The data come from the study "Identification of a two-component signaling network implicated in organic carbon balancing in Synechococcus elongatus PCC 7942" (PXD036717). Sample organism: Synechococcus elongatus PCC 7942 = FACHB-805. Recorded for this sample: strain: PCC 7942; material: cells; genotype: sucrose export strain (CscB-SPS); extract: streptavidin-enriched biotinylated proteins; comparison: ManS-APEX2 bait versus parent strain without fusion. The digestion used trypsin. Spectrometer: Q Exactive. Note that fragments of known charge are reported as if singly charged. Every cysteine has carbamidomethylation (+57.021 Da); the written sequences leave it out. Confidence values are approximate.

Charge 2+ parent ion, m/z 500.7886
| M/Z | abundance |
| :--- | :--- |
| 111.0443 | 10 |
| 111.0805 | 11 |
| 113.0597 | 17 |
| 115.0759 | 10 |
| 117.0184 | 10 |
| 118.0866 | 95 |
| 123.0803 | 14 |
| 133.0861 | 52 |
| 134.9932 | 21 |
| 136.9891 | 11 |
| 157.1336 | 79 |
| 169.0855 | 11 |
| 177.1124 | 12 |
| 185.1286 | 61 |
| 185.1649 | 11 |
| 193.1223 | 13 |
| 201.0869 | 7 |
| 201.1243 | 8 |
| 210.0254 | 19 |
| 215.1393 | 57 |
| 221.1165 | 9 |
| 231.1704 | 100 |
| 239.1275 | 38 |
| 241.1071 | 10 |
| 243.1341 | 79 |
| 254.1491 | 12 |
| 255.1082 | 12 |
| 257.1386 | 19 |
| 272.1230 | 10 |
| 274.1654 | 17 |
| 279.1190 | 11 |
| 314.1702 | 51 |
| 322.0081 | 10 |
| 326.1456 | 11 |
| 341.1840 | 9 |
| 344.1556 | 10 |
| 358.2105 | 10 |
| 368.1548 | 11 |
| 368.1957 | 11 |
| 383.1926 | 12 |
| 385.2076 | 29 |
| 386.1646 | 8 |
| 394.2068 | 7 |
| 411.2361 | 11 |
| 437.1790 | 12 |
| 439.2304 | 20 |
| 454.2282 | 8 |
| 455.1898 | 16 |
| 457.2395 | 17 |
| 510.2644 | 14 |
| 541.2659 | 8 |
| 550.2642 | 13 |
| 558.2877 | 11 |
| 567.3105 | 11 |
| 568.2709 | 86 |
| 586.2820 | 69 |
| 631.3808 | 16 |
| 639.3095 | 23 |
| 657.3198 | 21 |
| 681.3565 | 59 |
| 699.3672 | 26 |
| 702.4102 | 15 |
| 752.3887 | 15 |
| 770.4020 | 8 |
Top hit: IEAAGGSIALV
Estimated confidence: almost certain, 99%
Runners-up: none in contention
Modified residues: none | Molecular formula: C44H77N11O15 | Calculated mass: 999.5601 Da | Mass error: +2.6 ppm | Backbone bonds with an ion: 7 of 10 | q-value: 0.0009 | Precursor neutral mass: 999.563 Da | Order not fixed by the main ion series: I1-E2, G5-S7
Fragment annotation: 118.09 y1, 157.13 internal IA-CO, 185.13 internal IA, 201.09 internal EA, 201.12 internal SI, 215.14 a2, 231.17 y2, 243.13 b2, 272.12 internal EAA, 314.17 b3, 385.21 b4, 558.29 a7, 568.27 b7-H2O, 586.28 b7, 681.36 b8-H2O, 699.37 b8, 752.39 b9-H2O, 770.40 b9